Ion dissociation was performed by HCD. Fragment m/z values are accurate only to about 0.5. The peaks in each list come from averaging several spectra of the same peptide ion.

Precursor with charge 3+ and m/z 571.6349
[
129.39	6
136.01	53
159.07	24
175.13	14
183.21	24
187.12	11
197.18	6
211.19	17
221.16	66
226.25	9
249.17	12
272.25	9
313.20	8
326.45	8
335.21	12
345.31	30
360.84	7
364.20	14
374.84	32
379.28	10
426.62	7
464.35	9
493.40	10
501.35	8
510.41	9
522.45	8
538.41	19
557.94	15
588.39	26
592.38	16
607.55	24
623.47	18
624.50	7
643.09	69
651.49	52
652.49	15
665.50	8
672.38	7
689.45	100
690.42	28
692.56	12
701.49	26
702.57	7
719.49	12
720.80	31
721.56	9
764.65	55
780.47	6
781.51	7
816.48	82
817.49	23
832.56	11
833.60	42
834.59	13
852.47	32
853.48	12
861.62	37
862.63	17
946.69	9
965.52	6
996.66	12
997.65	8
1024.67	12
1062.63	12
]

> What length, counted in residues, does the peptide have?
It contains 15 residues.

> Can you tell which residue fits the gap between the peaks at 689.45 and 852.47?
Observed 163.02, residue mass 163.06, matched to tyrosine (Y).

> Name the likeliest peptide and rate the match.
GARPGVLPIYPQEC[Carbamidomethyl]R
Reliability: 99%

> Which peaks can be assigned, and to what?
imm Y (136.01); y1 (175.13); b7++ (326.45); y2 (335.21); y5++ (345.31); b4-H2O (364.20); b8++ (374.84); y3 (464.35); a6 (510.41); b6 (538.41); y9++ (588.39); y4 (592.38); b7 (651.49); b7 isotope (652.49); y5-NH3 (672.38); y5 (689.45); y5 isotope (690.42); y6 (852.47); y6 isotope (853.48); b9 (861.62); b9 isotope (862.63); y7 (965.52); b10 (1024.67); y8 (1062.63)